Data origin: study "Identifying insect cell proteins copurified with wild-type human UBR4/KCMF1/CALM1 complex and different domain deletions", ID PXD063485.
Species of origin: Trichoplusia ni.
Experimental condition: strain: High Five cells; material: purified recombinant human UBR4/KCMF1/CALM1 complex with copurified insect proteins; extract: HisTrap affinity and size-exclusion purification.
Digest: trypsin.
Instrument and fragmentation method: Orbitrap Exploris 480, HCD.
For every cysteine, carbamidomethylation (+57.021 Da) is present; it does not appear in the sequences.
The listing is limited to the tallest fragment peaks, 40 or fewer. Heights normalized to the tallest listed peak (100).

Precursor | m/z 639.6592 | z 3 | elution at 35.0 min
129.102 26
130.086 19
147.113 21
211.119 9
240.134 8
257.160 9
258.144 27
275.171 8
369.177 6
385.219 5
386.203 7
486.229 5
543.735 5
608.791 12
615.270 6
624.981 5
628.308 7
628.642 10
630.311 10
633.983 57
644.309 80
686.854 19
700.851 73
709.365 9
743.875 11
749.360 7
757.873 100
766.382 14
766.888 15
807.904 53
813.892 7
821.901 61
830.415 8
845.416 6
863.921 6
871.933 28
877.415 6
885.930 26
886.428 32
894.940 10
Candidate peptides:
1) AREEECTRALALNQQK - almost certain, 99%
Mods: only the fixed ones
Bonds covered: 9 of 15
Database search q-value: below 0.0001
Protein: Structural maintenance of chromosomes protein (LOC113505843, A0A7E5WUG4)
Protein positions: 356-371
Species: Trichoplusia ni
Order taken from the database: A1-R2, C6-L10
Ions assigned:
m/z 129.102: y1-H2O
m/z 130.086: y1-NH3
m/z 147.113: y1
m/z 211.119: b2-NH3
m/z 257.160: y2-H2O
m/z 258.144: y2-NH3
m/z 275.171: y2
m/z 385.219: y3-H2O
m/z 386.203: y3-NH3
m/z 486.229: b4
m/z 543.735: b9-NH3++
m/z 608.791: b10++
m/z 615.270: b5
m/z 633.983: precursor-NH3+++
m/z 644.309: b11++
m/z 700.851: b12++
m/z 749.360: b13-NH3++
m/z 757.873: b13++
m/z 821.901: b14++
m/z 845.416: y14++
m/z 877.415: b15-NH3++
m/z 885.930: b15++
m/z 886.428: b15++ 13C